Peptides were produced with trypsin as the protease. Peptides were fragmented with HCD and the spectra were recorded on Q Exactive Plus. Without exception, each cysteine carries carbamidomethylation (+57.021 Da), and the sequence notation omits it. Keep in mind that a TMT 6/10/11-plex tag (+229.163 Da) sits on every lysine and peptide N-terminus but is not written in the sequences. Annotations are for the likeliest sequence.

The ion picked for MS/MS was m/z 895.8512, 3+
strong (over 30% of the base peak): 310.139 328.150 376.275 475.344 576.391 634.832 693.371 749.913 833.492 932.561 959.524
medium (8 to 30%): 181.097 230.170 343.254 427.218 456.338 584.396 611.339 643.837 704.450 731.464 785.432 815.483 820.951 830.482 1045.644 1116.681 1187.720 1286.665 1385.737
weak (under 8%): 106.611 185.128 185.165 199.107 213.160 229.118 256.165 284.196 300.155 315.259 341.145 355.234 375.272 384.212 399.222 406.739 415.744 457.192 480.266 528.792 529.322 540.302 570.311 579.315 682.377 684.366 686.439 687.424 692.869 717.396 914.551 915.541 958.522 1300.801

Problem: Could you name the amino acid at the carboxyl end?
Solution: Lysine, written K.

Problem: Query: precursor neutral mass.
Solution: Result 2684.532 Da; calc: (m/z − 1.00728) × 3.

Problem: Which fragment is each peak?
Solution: [(376.275, "y1"), (475.344, "y2"), (576.391, "y3"), (704.450, "y4"), (833.492, "y5"), (932.561, "y6"), (1045.644, "y7"), (1116.681, "y8"), (1187.720, "y9"), (1300.801, "y10"), (815.483, "y13++"), (529.322, "b3"), (717.396, "b5"), (830.482, "b6"), (959.524, "b7"), (1286.665, "b10"), (1385.737, "b11"), (686.439, "y4-H2O"), (687.424, "y4-NH3"), (914.551, "y6-H2O"), (915.541, "y6-NH3"), (181.097, "int(PT-H2O)"), (185.128, "int(IA)"), (185.165, "int(VI-CO)"), (199.107, "int(PT)"), (213.160, "int(VI)"), (229.118, "int(IN[Deamidated])"), (256.165, "int(IAA)"), (284.196, "int(VIA)"), (310.139, "int(EPT-H2O)"), (328.150, "int(EPT)"), (355.234, "int(VIAA)"), (427.218, "int(PTEV)"), (457.192, "int(EPTE)"), (540.302, "int(PTEVI)"), (611.339, "int(PTEVIA)"), (230.170, "intact tag")]

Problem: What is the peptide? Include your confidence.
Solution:
1. AIN[Deamidated]STLEPTEVIAAIVEQTVK | 0.95